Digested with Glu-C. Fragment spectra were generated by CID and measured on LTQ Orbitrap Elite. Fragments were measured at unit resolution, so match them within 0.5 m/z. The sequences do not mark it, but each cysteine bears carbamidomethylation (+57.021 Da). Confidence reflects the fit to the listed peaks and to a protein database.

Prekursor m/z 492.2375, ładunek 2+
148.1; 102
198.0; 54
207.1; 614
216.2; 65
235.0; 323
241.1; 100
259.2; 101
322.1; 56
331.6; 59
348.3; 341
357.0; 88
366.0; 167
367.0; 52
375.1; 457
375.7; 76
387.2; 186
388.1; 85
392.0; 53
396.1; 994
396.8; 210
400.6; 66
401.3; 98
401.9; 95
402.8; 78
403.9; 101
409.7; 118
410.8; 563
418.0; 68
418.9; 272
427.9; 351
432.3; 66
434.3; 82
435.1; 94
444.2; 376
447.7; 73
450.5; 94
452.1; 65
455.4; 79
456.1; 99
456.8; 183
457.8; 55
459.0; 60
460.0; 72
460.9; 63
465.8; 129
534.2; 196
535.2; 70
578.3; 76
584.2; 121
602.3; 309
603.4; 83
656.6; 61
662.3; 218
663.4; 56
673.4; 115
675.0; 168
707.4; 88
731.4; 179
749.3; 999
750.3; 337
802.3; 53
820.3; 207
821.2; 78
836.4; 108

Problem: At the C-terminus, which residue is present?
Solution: Glutamate, symbol E.

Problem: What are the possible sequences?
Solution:
  YASKKEEE: 99%

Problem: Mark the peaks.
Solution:
148.1	y1
534.2	y4
662.3	y5
331.6	y5^2+
749.3	y6
375.1	y6^2+
820.3	y7
410.8	y7^2+
235.0	b2
322.1	b3
578.3	b5
707.4	b6
836.4	b7
418.9	b7^2+
802.3	y7-18
432.3	b4-18
207.1	a2
535.2	y4 iso1
663.4	y5 iso1
750.3	y6 iso1
821.2	y7 iso1

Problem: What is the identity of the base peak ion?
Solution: Peak at m/z 749.3, assigned y6: the last 6 residues (SKKEEE), charge 1+.

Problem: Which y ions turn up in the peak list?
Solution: y1, y4, y5, y6 and y7.